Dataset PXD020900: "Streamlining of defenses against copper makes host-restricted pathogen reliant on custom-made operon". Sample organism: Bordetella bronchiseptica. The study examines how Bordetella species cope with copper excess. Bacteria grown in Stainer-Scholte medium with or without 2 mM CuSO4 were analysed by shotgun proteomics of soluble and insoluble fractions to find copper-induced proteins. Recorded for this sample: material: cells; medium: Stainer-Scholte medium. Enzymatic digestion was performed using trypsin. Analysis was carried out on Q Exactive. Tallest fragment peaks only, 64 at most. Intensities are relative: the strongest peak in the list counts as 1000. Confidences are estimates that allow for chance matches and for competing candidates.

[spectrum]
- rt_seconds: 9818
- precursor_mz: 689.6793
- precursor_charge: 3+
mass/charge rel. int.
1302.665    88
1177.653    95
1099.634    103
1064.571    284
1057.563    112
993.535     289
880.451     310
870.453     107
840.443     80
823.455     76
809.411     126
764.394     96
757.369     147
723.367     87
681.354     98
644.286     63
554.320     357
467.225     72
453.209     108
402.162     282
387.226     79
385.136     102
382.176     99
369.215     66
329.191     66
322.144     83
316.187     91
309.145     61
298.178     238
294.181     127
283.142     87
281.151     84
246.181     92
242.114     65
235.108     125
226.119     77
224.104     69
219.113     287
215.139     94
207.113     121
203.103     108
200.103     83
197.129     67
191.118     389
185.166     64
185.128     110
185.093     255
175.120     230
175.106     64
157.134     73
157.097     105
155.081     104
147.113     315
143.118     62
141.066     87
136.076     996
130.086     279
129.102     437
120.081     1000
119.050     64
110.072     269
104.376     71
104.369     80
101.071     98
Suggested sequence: AFYASPGAGTSPHLSSELFK [highly likely, 90%]
Elemental formula: C95H139N23O29
Error: +2.5 ppm
Share of listed intensity explained: 54%
Observed mass: 2066.016 Da
Order taken from the database: A1-F2, P6-A8, G9-S11, P12-H13, L14-L18
Explained peaks:
H immonium 110.072
F immonium 120.081
y1-18 129.102
y1-17 130.086
Y immonium 136.076
y1 147.113
internal PG 155.081
internal SP-28 157.097
internal SP 185.093
a2 191.118
internal YA-28 207.113
b2 219.113
internal SPG-18 224.104
internal PGA 226.119
internal YA 235.108
internal SPG 242.114
internal PGAG 283.142
y2 294.181
b3 382.176
b4 453.209
y15^2+ 764.394
y7 823.455
y9 1057.563
y12 1302.665